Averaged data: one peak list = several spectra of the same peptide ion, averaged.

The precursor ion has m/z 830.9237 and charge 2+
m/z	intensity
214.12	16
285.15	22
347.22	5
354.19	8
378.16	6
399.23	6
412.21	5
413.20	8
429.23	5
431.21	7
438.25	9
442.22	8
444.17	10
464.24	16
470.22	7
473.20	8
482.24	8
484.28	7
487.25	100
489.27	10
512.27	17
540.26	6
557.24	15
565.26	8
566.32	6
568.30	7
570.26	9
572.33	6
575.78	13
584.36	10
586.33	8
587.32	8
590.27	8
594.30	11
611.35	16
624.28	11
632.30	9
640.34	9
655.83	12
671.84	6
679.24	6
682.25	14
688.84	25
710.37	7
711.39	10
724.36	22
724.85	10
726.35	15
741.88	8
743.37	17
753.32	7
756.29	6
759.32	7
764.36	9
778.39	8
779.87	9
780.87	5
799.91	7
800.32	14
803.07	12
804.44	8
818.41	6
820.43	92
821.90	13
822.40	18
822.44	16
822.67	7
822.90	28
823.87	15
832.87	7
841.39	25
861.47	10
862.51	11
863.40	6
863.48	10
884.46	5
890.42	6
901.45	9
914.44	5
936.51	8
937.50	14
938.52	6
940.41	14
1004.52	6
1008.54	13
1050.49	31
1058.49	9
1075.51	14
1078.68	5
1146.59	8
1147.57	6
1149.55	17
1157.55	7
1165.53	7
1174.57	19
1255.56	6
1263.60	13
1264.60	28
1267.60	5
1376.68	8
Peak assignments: 487.25 (y5) | 586.33 (y6 +V) | 820.43 (y8 +PH) | 1050.49 (y10 +DD) | 1149.55 (y11 +V) | 1263.60 (y12 +N) | 632.30 (y12++) | 1376.68 (y13 +L) | 688.84 (y13++) | 724.36 (y14++ +A) | 214.12 (b2 +NV) | 285.15 (b3 +A) | 512.27 (b5 +LN) | 611.35 (b6 +V) | 841.39 (b8 +DD) | 1075.51 (b10 +PH) | 1174.57 (b11 +V) | 568.30 (y6-H2O) | 1058.49 (b10-NH3) | 1157.55 (b11-NH3) | 655.83 (b13-H2O++) | 484.28 (a5) | 1146.59 (a11) | 821.90 (p-H2O++) | 822.40 (p-NH3++) | 442.22 (int LNVD) | 444.17 (int NVDD) | 822.90 (p-NH3++ iso1)
Likeliest peptide: NVALNVDDPHVPGSAR (very high, 99%)
PTMs: none
Theoretical neutral mass: 1659.8329 Da

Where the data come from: Organism: Zea mays. Ion dissociation was performed by CID.